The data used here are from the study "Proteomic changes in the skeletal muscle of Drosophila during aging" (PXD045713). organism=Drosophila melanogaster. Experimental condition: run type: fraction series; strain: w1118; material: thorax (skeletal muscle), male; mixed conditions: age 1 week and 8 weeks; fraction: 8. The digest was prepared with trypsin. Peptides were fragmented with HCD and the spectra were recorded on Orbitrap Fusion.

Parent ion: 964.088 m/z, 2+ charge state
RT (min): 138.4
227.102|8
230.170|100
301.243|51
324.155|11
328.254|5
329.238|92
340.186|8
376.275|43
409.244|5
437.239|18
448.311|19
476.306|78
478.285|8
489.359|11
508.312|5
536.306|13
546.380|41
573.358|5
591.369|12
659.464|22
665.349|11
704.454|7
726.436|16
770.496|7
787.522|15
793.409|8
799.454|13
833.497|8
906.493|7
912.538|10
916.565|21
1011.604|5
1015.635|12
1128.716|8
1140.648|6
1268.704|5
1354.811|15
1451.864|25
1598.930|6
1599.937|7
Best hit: [+229.1629]-VFPPELVEQLGIK[+229.1629] (prob. 99%)
Mods: a TMT 6/10/11-plex tag on the N-terminus and a TMT 6/10/11-plex tag on K13
Chemical formula: C86[13C]8H153N17[15N]2O23
Share of listed intensity explained: 92%
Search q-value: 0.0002
Species: Drosophila melanogaster
Precursor neutral mass: 1926.161 Da
Residues whose order the peaks leave open: P4-E5
Peaks accounted for: 230.170 tag ion; 329.238 b(1); 476.306 b(2); 301.243 a(1); 376.275 y(1); 546.380 y(3); 1451.864 y(11); 659.464 y(4); 916.565 y(6); 448.311 a(2); 437.239 int. PPEL; 726.436 y(11)^2+; 787.522 y(5); 1354.811 y(10); 799.454 b(5); 536.306 int. PPELV; 1015.635 y(7); 489.359 y(2); 324.155 int. PPE; 665.349 int. PPELVE; 912.538 b(6); 340.186 int. PEL; 1128.716 y(8); 227.102 int. PE; 770.496 y(5)-NH3; 1599.937 y(12) 13C; 1598.930 y(12); 1140.648 b(8); 1011.604 b(7); 573.358 b(3); 1268.704 b(9)